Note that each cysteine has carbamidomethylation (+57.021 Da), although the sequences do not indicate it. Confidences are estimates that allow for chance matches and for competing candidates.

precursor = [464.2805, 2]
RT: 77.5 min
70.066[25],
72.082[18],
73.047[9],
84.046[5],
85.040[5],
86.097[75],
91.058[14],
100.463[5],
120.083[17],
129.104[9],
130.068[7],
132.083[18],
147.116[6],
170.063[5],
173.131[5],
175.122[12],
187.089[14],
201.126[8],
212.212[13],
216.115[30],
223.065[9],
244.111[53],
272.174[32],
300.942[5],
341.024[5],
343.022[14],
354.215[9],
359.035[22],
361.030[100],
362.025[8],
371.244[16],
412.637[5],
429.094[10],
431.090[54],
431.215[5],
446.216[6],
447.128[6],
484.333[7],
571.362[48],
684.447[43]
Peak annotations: Imm-L/I (86.10); b2 (244.11); y5 (571.36); y6 (684.45); a2 (216.12); Imm-P (70.07); Imm-V (72.08); y3 (371.24); y1 (175.12); y3-NH3 (354.22); int. LS (201.13); y4 (484.33); int. LS-CO (173.13)
Peptide matches:
* GWLSLPVR (prob. 99%)
Elemental formula: C44H70N12O10 | Precursor error: +13.6 ppm | Bonds covered: 5 of 7 | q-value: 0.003 | Source protein: Rho-associated protein kinase 2 (ROCK2, O75116) | Measured neutral mass: 926.546 Da | Cleavage: one end was not made by the enzyme

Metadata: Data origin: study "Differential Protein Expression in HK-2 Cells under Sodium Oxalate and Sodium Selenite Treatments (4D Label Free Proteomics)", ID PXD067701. This sample is of Homo sapiens origin. Proteins were digested with trypsin. Fragment spectra were generated by HCD and measured on Q Exactive.